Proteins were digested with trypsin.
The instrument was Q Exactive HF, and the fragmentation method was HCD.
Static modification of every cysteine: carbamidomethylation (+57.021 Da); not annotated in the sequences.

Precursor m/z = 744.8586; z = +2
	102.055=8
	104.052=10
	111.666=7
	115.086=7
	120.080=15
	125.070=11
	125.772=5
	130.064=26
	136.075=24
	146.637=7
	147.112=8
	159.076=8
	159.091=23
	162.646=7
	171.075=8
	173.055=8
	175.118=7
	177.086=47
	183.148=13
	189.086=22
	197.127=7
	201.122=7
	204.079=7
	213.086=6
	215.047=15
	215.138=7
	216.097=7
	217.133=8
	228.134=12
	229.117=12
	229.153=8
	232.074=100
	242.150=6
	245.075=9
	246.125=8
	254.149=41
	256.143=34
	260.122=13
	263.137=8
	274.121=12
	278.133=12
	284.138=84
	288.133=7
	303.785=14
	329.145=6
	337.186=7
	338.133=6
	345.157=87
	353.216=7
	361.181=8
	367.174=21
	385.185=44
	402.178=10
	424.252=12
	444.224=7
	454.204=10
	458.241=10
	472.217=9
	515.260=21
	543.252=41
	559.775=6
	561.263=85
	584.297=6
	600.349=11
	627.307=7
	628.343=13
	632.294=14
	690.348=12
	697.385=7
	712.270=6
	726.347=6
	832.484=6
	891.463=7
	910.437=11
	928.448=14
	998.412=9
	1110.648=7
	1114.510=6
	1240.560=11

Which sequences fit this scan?
ACIIGLDGGAPWTSA, 99%

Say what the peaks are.
| m/z | ion |
|---|---|
| 159.076 | y2-18 |
| 159.091 | immonium W |
| 177.086 | y2 |
| 204.079 | a2 |
| 232.074 | b2 |
| 260.122 | y3-18 |
| 278.133 | y3 |
| 345.157 | b3 |
| 367.174 | int(PWT-18) |
| 385.185 | int(PWT) |
| 444.224 | int(CIIG) |
| 458.241 | b4 |
| 472.217 | int(PWTS) |
| 515.260 | b5 |
| 543.252 | y5-18 |
| 561.263 | y5 |
| 600.349 | a6 |
| 628.343 | b6 |
| 632.294 | y6 |
| 910.437 | b10-18 |
| 928.448 | b10 |

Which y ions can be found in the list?
y2, y3, y5 and y6.

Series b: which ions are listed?
b2, b3, b4, b5, b6 and b10.

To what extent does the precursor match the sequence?
The mass error is -3.5 ppm, as the calculated m/z is 744.8612.

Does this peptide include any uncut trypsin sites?
None were missed.